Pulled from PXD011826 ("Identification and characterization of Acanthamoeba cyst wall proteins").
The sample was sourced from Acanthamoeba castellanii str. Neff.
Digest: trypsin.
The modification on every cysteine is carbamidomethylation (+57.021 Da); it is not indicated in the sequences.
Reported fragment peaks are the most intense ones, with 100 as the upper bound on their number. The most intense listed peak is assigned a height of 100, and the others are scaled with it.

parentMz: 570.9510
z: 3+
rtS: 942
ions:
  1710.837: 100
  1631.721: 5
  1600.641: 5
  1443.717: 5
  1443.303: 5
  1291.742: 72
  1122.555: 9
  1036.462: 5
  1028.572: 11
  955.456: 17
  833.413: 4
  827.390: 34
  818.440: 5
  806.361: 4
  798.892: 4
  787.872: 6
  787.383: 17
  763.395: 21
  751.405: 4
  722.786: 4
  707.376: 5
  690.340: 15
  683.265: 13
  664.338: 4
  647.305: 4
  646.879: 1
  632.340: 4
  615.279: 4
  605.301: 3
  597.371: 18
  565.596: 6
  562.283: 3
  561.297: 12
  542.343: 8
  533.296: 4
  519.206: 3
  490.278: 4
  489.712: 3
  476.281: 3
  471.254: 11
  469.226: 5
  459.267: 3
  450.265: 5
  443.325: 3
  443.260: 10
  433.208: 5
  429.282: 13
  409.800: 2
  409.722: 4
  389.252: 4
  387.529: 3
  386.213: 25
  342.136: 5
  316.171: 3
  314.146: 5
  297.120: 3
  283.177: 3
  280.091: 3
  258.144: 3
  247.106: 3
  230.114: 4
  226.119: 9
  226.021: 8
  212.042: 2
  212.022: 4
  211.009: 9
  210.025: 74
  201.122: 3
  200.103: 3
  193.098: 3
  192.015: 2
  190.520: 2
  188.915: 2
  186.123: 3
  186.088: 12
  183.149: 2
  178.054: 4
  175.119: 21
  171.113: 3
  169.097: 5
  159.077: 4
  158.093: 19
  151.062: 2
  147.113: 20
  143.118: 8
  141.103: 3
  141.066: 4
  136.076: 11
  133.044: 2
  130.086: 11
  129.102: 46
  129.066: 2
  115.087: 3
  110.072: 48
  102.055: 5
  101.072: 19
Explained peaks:
- 175.119: y1
- 389.252: y3
- 561.297: y5
- 690.340: y6
- 818.440: y7
- 409.722: y7++
- 1028.572: y9
- 707.376: y12++
- 787.383: y13++
- 683.265: b5
- 342.136: b5++
- 158.093: y1-NH3
- 186.123: y3-H2O++
- 1710.837: p
- 102.055: imm(E)
- 110.072: imm(H)
- 133.044: imm(C(cam))
Peptide: HCNRDPLKEGDLTR, probability 99%
Calculated monoisotopic mass: 1709.8268 Da
Precursor mass error: +2.6 ppm
Share of listed intensity explained: 30%
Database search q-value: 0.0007
Source protein: Fimbrin (ACA1_095080, L8GJG4)
Taxon: Acanthamoeba castellanii
Measured neutral mass: 1709.831 Da
Order not shown by the fragments: N3-D5, P6-L7, G10-D11, L12-T13